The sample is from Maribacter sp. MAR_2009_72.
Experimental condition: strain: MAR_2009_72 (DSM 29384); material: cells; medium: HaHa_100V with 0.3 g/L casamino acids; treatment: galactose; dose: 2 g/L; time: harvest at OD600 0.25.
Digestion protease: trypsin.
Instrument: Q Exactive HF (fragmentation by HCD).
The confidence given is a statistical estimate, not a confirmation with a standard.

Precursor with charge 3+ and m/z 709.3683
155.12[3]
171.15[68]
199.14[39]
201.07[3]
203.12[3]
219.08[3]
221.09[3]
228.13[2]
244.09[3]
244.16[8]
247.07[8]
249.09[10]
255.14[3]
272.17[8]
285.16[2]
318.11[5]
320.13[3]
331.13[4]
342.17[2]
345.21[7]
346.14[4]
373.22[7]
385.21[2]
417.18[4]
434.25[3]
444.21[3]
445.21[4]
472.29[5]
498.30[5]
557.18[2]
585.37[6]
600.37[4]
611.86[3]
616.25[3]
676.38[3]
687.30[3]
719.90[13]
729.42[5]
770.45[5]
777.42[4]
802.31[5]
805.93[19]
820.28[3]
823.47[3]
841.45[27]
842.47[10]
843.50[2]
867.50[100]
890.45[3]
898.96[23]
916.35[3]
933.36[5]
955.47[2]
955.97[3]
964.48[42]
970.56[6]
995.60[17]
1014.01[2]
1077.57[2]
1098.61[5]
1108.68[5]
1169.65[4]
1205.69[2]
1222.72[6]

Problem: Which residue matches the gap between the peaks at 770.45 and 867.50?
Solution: For a gap of 97.05, the match is proline (P), with residue mass 97.05.

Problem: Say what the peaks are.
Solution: y(2) at 272.17 | y(3) at 373.22 | y(4) at 472.29 | y(5) at 585.37 | y(7) at 770.45 | y(8) at 867.50 | y(8)^2+ at 434.25 | y(9) at 995.60 | y(9)^2+ at 498.30 | y(10) at 1108.68 | y(11) at 1222.72 | y(11)^2+ at 611.86 | y(12)^2+ at 676.38 | y(13)^2+ at 719.90 | y(14)^2+ at 777.42 | y(15)^2+ at 805.93 | y(16)^2+ at 841.45 | y(17)^2+ at 898.96 | y(18)^2+ at 964.48 | y(19)^2+ at 1014.01 | b(2) at 199.14 | b(4) at 445.21 | y(2)-NH3 at 255.14 | y(4)-NH3^2+ at 228.13 | y(11)-NH3 at 1205.69 | y(17)-NH3^2+ at 890.45 | y(18)-H2O^2+ at 955.47 | y(18)-NH3^2+ at 955.97 | a(2) at 171.15 | internal MD-CO at 219.08 | internal EN at 244.09 | internal MD at 247.07 | internal MDA at 318.11 | internal SEN at 331.13 | internal VMD at 346.14 | internal VMDA at 417.18 | internal SENL at 444.21

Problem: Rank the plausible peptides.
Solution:
1. VVMDAGDSENLKPGQIVTPR (almost certain)

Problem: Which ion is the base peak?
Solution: Peak at m/z 867.50, assigned y(8): the last 8 residues (PGQIVTPR), charge 1+.